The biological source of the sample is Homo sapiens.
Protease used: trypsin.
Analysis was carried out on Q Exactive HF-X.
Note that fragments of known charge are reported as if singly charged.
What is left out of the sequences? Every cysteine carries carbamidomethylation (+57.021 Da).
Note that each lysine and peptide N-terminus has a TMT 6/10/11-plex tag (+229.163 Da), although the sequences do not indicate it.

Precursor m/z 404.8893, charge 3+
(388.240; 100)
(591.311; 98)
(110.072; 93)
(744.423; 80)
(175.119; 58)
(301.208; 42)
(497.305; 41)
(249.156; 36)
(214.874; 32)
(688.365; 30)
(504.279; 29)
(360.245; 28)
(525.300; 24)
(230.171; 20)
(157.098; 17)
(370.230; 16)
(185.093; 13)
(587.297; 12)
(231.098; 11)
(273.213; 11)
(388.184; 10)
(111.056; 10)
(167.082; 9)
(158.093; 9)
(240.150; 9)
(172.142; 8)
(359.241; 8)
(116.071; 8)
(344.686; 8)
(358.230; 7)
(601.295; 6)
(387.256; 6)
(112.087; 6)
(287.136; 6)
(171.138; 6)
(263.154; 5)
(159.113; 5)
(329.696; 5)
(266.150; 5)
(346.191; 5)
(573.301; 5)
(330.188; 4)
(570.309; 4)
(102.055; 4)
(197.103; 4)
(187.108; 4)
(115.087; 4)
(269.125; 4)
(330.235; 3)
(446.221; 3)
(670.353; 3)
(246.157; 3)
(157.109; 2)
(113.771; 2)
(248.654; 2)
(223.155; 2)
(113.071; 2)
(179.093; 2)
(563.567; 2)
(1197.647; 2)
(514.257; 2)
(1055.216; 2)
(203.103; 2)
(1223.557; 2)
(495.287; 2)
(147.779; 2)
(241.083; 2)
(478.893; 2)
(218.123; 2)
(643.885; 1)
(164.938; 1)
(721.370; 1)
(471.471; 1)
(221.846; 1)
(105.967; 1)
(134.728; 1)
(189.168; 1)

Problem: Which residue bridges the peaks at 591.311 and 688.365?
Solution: The interval measures 97.054 and matches proline (P), residue mass 97.053.

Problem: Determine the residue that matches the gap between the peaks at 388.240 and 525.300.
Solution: A gap of 137.060 fits histidine (H), residue mass 137.059.

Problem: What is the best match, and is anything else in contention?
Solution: ASHPSVTER
Probability correct: 99%

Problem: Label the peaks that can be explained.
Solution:
* 175.119 = y1
* 504.279 = y4
* 591.311 = y5
* 688.365 = y6
* 344.686 = y6²⁺
* 301.208 = b1
* 388.240 = b2
* 525.300 = b3
* 263.154 = b3²⁺
* 157.109 = y1-H2O
* 158.093 = y1-NH3
* 287.136 = y2-NH3
* 388.184 = y3-NH3
* 573.301 = y5-H2O
* 670.353 = y6-H2O
* 370.230 = b2-H2O
* 346.191 = b5-H2O²⁺
* 273.213 = a1
* 360.245 = a2
* 497.305 = a3
* 157.098 = PS-CO internal
* 159.113 = SV-CO internal
* 167.082 = PS-H2O internal
* 185.093 = PS internal
* 187.108 = SV internal
* 203.103 = TE-CO internal
* 231.098 = TE internal
* 102.055 = imm(E)
* 110.072 = imm(H)
* 112.087 = imm(R-NH3)
* 230.171 = tag ion

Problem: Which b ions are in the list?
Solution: b1, b2 and b3.